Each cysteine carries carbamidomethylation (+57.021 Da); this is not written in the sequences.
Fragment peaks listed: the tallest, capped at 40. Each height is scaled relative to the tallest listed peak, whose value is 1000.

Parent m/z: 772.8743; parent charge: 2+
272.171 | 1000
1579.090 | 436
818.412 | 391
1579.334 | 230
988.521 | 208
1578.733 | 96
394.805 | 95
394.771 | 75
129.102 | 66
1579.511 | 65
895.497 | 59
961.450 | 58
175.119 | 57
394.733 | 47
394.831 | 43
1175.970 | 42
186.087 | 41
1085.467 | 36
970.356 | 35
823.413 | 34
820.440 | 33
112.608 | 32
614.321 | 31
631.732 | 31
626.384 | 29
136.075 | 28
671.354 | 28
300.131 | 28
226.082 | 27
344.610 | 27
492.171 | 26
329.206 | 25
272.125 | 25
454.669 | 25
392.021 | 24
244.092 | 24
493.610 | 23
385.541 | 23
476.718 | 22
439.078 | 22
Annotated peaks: y1 +R (175.119), y2 +P (272.171), y5 +LND (614.321), y7 +GF (818.412), y9 +GI (988.521), b2 +AN (186.087), int. NE-H2O (226.082), int. NE (244.092), int. NQG (300.131)
Ranking:
- ANENQGIGFLNDPR, very likely
Modifications: none | Calculated monoisotopic mass: 1543.7379 Da | Error: -2.5 ppm | Explained intensity: 50% | Bonds covered: 6 of 13 | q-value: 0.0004

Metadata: The sample was taken from Schistosoma mansoni. Sample conditions: material: esophageal fragment of adult worm; time: adult, 45 days after mouse infection. Enzymatic digestion was performed using trypsin. MS/MS acquired on Q Exactive HF.